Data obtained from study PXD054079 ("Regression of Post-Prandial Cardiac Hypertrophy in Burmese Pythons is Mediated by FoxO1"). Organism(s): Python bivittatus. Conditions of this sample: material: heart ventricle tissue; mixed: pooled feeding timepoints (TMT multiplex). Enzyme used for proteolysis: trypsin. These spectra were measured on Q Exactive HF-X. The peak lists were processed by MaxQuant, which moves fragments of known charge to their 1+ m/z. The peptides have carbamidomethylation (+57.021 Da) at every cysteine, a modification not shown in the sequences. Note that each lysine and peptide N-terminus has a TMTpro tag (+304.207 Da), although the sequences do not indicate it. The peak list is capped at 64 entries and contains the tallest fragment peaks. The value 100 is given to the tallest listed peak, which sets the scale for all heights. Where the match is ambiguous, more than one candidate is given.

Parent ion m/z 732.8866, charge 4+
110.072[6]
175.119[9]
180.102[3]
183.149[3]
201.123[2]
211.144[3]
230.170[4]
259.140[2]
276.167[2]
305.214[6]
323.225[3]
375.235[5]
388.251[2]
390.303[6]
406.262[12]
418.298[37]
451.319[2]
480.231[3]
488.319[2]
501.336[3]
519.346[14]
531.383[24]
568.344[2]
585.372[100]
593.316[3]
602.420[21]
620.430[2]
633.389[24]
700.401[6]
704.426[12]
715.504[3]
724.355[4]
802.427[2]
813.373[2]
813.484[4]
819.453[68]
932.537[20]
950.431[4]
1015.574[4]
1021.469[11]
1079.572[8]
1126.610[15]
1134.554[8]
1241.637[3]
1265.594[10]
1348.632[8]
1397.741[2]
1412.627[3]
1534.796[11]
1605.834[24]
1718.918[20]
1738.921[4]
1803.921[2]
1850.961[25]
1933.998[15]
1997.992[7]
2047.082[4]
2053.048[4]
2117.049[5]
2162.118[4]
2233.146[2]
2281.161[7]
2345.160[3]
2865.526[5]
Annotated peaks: 175.119: y1 +R | 276.167: y2 +T | 375.235: y3 +V | 488.319: y4 +I | 585.372: y5 +P | 700.401: y6 +D | 813.484: y7 +I | 1126.610: y10 +PSE | 1241.637: y11 +D | 1397.741: y12 +R | 1534.796: y13 +H | 1605.834: y14 +A | 1718.918: y15 +L | 406.262: b1 +T | 519.346: b2 +L | 633.389: b3 +N | 704.426: b4 +A | 819.453: b5 +D | 932.537: b6 +L | 1079.572: b7 +M(+15.99) | 259.140: y2-NH3 | 568.344: y5-NH3 | 501.336: b2-H2O | 802.427: b5-NH3 | 1015.574: b7-CH4SO | 1738.921: b13-CH4SO | 183.149: internal-PI-CO | 201.123: internal-VT | 211.144: internal-PI | 480.231: internal-AHRD | 110.072: H immonium | 305.214: cleaved tag
Best match: TLNADLM(+15.99)MLAHRDPSEIDPIVTR
Confidence in the match: probable, 90%
Lower-ranked matches: TLNADLMM(+15.99)LAHRDPSEIDPIVTR, outside chance, 5%
Chemical formula: C119[13C]7H211N33[15N]2O40S2 | Monoisotopic mass: 2927.5170 Da | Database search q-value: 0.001 | Measured neutral mass: 2927.517 Da